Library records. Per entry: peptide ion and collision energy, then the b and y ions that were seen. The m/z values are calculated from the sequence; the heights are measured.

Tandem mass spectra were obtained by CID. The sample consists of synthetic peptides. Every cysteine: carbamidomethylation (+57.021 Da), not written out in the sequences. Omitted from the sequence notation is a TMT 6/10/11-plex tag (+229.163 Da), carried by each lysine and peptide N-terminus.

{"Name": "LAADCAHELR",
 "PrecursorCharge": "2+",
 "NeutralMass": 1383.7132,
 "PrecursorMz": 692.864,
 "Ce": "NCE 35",
 "moz": [1210.609,1097.525,1042.474,971.436,968.482,900.399,831.423,785.372,760.386,625.342,605.808,600.355,554.305,549.266,521.740,486.222,485.328,484.745,450.703,417.246,414.291,343.254,288.203],
 "RelativeIntensity": [160,470,440,200,110,130,140,979,70,60,160,999,60,330,20,10,120,90,10,30,140,200,250],
 "annotation": ["b9","b8","y9","y8","b7","y7","b6","y6","b5","y5","b9(2+)","b4","y4","b8(2+)","y9(2+)","y8(2+)","b3","b7(2+)","y7(2+)","y3","b2","b1","y2"]}

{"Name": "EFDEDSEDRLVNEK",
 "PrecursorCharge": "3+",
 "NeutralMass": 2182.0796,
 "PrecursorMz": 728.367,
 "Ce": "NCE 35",
 "moz": [1196.479,1081.452,952.410,912.944,904.413,865.378,839.892,831.514,782.870,781.897,750.351,718.430,717.375,676.794,659.862,621.308,619.361,551.825,506.281,505.318,494.311,376.276,359.213],
 "RelativeIntensity": [106,106,15,182,91,454,45,91,121,394,45,91,61,121,999,318,121,288,30,45,515,91,45],
 "annotation": ["b8","b7","b6","y13(2+)","b13(2+)","b5","b12(2+)","y5","b11(2+)","y11(2+)","b4","y4","y10(2+)","b9(2+)","y9(2+)","b3","y3","y7(2+)","b2","y2","y6(2+)","y1","b1"]}

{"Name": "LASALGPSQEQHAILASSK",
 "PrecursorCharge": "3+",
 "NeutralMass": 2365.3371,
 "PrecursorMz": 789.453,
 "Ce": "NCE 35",
 "moz": [1312.742,1311.711,1183.652,1055.641,1054.609,1012.552,996.042,977.034,952.526,933.518,926.551,918.582,909.010,897.999,873.491,847.545,841.457,839.519,816.949,812.946,764.420,760.407,742.466,734.461,724.888,720.904,685.445,621.377,572.361,550.340,528.324,501.323,463.308,414.291,376.276,343.254],
 "RelativeIntensity": [170,270,220,200,90,120,60,100,120,40,60,470,659,90,999,719,200,10,849,90,30,899,240,879,579,10,320,729,140,509,90,60,180,50,130,50],
 "annotation": ["y10","b11","b10","y8","b9","y18(2+)","b18(2+)","y17(2+)","b17(2+)","y16(2+)","b8","y7","b16(2+)","y15(2+)","b15(2+)","y6","y14(2+)","b7","b14(2+)","y13(2+)","y12(2+)","b13(2+)","b6","y5","b12(2+)","y11(2+)","b5","y4","b4","y3","y8(2+)","b3","y2","b2","y1","b1"]}

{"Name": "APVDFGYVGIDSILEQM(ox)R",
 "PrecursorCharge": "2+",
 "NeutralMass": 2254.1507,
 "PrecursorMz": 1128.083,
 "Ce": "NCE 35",
 "moz": [1954.958,1643.810,1363.710,1177.588,1078.577,1007.483,979.509,977.983,892.456,759.424,612.355],
 "RelativeIntensity": [200,599,799,200,300,100,100,200,500,100,999],
 "annotation": ["y17","y14","b11","y10","b8","y8","b7","y17(2+)","y7","b5","b4"]}

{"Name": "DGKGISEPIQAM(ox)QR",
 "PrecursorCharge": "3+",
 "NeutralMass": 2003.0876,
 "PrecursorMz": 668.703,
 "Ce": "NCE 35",
 "moz": [859.445,830.456,777.948,742.430,678.400,621.858,573.332,508.811,465.295,345.197],
 "RelativeIntensity": [400,400,200,400,200,200,999,200,400,200],
 "annotation": ["y7","y13(2+)","b11(2+)","b10(2+)","b9(2+)","b8(2+)","b7(2+)","b6(2+)","b5(2+)","b1"]}

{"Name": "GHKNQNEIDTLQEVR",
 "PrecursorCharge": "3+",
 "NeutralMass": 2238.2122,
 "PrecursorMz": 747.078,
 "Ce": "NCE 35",
 "moz": [1458.718,1216.617,1102.574,1033.058,1023.610,983.523,977.021,973.531,919.002,908.492,895.551,860.447,854.973,798.431,729.863,690.393,672.841,644.373,633.851,608.812,569.330,512.309,487.269,448.279,424.251,391.258,274.187],
 "RelativeIntensity": [32,64,64,193,64,999,64,193,129,129,32,226,226,161,290,419,32,97,548,97,290,226,32,161,64,64,419],
 "annotation": ["y12","y10","y9","b14(2+)","b5","b13(2+)","y14(2+)","y8","b12(2+)","y13(2+)","b4","y7","b11(2+)","b10(2+)","y12(2+)","b8(2+)","y11(2+)","y5","b7(2+)","y10(2+)","b6(2+)","b5(2+)","y8(2+)","b4(2+)","b2","b3(2+)","y2"]}

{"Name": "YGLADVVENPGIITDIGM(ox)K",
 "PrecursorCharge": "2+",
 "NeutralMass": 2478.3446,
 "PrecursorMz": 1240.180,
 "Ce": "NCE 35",
 "moz": [1917.020,1900.026,1845.983,1786.943,1730.956,1671.916,1631.888,1570.868,1532.819,1457.784,1403.777,1344.700,1289.734,1287.678,1192.681,1190.625,1135.659,1076.583,1022.575,959.014,947.540,909.491,848.472,808.444,749.403,693.417,634.376,580.333,563.339,450.255,393.234,376.276],
 "RelativeIntensity": [40,120,60,400,240,40,200,180,220,260,300,60,719,40,220,999,40,599,240,160,440,140,440,80,959,340,160,140,120,60,40,40],
 "annotation": ["y16","b16","y15","b15","y14","b14","y13","b13","y12","b12","y11","b11","y10","b10","y9","b9","y8","b8","y7","y16(2+)","b7","y6","b6","y5","b5","y4","b4","y3","b3","b2","b1","y1"]}

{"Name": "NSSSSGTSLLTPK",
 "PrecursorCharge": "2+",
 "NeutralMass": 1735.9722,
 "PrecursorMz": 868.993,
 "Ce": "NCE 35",
 "moz": [1393.774,1361.711,1306.742,1264.658,1219.710,1163.611,1132.677,1050.526,1045.646,988.624,937.442,887.576,850.410,800.544,749.363,697.390,692.341,687.460,653.874,610.358,605.309,574.376,523.326,518.277,494.816,473.328,431.245,376.276,344.213],
 "RelativeIntensity": [50,30,50,629,50,509,60,310,80,50,140,130,490,80,50,30,140,160,50,40,110,190,20,30,20,999,60,330,50],
 "annotation": ["y12","b12","y11","b11","y10","b10","y9","b9","y8","y7","b8","y6","b7","y5","b6","y12(2+)","b5","y4","y11(2+)","y10(2+)","b4","y3","y8(2+)","b3","y7(2+)","y2","b2","y1","b1"]}

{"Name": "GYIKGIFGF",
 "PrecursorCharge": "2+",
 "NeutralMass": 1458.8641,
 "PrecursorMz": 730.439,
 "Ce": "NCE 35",
 "moz": [1173.687,1090.703,1010.624,977.618,920.597,897.540,647.900,619.389,563.339,545.855,489.313,460.802,450.255,449.273,370.176,287.192],
 "RelativeIntensity": [40,60,110,30,50,170,669,709,120,999,470,260,140,10,10,50],
 "annotation": ["y8","b6","y7","b5","b4","y6","b8(2+)","b7(2+)","b3","b6(2+)","b5(2+)","b4(2+)","b2","y6(2+)","y3","b1"]}

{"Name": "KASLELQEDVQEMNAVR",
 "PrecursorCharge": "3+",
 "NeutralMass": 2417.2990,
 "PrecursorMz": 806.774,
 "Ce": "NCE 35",
 "moz": [1571.905,1560.732,1472.836,1431.690,1357.809,1318.606,1228.767,1190.547,1122.601,1100.708,1073.067,1061.504,1037.548,987.624,980.527,946.477,916.446,915.006,858.581,850.485,847.409,837.412,786.456,780.870,745.497,736.922,719.350,716.348,679.408,659.806,658.465,614.887,590.308,587.428,550.858,494.316,473.742,459.267,429.794,373.252,345.224,329.736,294.218,230.137],
 "RelativeIntensity": [10,20,10,50,10,80,30,190,90,90,80,220,70,130,70,290,70,220,60,200,270,10,300,40,30,999,170,30,280,10,30,500,170,50,290,370,10,40,100,100,20,20,10,10],
 "annotation": ["b10","y13","b9","y12","b8","y11","b7","y10","b16(2+)","b6","b15(2+)","y9","b14(2+)","b5","b13(2+)","y8","y16(2+)","b12(2+)","b4","b11(2+)","y7","y14(2+)","b10(2+)","y13(2+)","b3","b9(2+)","y6","y12(2+)","b8(2+)","y11(2+)","b2","b7(2+)","y5","b1","b6(2+)","b5(2+)","y8(2+)","y4","b4(2+)","b3(2+)","y3","b2(2+)","b1(2+)","y4(2+)"]}

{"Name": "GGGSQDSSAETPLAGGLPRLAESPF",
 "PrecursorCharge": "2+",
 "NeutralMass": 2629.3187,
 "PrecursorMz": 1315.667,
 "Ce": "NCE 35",
 "moz": [1967.998,1899.981,1812.949,1811.897,1725.917,1714.844,1654.880,1601.760,1544.739,1525.837,1487.718,1424.790,1416.680,1327.737,1233.127,1214.653,1206.544,1184.601,1172.574,1143.616,1141.085,1115.553,1105.496,1086.594,1076.563,1072.037,1041.045,1029.573,1008.008,984.503,976.453,916.489,906.978,905.416,819.436,818.384,731.352,616.325,488.267,401.235],
 "RelativeIntensity": [10,999,100,10,110,290,130,120,70,430,210,619,140,40,60,180,360,450,30,360,549,20,460,110,150,20,80,50,20,110,100,300,10,80,20,80,819,70,40,10],
 "annotation": ["b19","y19","y18","b18","y17","b17","y16","b16","b15","y15","b14","y14","b13","y13","b24(2+)","y12","b11","b23(2+)","y24(2+)","y11","b22(2+)","y22(2+)","b10","y10","b21(2+)","y21(2+)","b20(2+)","y9","y20(2+)","b19(2+)","b9","y8","y18(2+)","b8","y7","b7","b6","b5","b4","b3"]}

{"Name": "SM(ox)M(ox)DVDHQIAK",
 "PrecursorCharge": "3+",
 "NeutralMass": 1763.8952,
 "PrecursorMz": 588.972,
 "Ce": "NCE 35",
 "moz": [940.541,726.300,695.321,688.456,659.802,603.260,560.397,539.231,520.309,447.313,376.276],
 "RelativeIntensity": [250,250,166,333,666,999,999,583,500,999,250],
 "annotation": ["y6","b4","b10(2+)","y4","b9(2+)","b8(2+)","y3","b7(2+)","y7(2+)","y2","y1"]}

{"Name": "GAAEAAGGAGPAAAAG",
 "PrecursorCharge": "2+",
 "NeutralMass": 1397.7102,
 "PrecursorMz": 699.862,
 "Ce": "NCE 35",
 "moz": [1181.611,1110.574,942.484,885.463,841.416,814.426,770.379,757.404,642.321,629.346,585.299,558.308,514.262,457.241],
 "RelativeIntensity": [59,118,411,999,118,118,235,235,176,764,59,176,470,118],
 "annotation": ["b13","b12","b10","b9","y12","b8","y11","b7","y9","b5","y8","b4","y7","y6"]}

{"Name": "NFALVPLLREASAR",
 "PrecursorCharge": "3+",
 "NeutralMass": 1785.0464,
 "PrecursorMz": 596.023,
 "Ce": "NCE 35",
 "moz": [1012.590,984.608,806.475,774.471,770.956,727.440,721.928,691.922,675.403,648.393,627.400,612.875,562.319,556.333,533.268,506.799,491.282,404.225,401.730,345.188,344.213,333.188,246.156,175.119],
 "RelativeIntensity": [59,29,338,661,309,73,235,353,999,220,162,132,411,103,191,162,191,279,44,44,176,44,29,73],
 "annotation": ["y9","b7","b13(2+)","b5","b12(2+)","b11(2+)","y13(2+)","b10(2+)","b4","y12(2+)","b9(2+)","y11(2+)","b3","y10(2+)","y5","y9(2+)","b2","y4","y7(2+)","y6(2+)","b1","y3","y2","y1"]}